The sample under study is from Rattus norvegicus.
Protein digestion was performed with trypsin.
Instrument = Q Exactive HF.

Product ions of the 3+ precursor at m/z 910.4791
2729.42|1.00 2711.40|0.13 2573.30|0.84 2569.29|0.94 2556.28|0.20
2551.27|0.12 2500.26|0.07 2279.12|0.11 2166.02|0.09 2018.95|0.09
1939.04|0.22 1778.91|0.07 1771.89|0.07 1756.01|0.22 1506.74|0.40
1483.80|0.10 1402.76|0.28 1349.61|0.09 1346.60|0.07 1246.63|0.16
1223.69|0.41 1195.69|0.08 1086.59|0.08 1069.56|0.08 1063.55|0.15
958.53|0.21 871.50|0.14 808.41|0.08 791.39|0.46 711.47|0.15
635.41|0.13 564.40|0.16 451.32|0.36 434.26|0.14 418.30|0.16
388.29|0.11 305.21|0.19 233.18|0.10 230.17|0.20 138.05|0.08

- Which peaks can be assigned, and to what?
  305.21 [tag ion], 434.26 [b1], 451.32 [y1], 564.40 [y2], 711.47 [y3], 791.39 [b4], 871.50 [y4], 958.53 [y5], 1069.56 [y6-NH3], 1086.59 [y6], 1195.69 [a5], 1223.69 [b5], 1246.63 [y7], 1483.80 [b7], 1506.74 [y9], 1771.89 [b9], 1939.04 [y10], 2018.95 [b11], 2166.02 [b12], 2279.12 [b13], 2729.42 [parent]

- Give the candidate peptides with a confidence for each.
  (tmtpro)-EQNDK(tmtpro)PYC(cam)QSC(cam)FLK(tmtpro)
P(correct): 0.99

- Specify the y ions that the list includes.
  y1, y2, y3, y4, y5, y6, y7, y9 and y10.

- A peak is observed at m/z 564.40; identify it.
  The ion y2 gives the peak at m/z 564.40; it corresponds to the last 2 residues (LK), charge 1+.

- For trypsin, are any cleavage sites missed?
  Zero.

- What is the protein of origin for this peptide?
  Paxillin (Pxn, Q66H76), residues 570 to 583.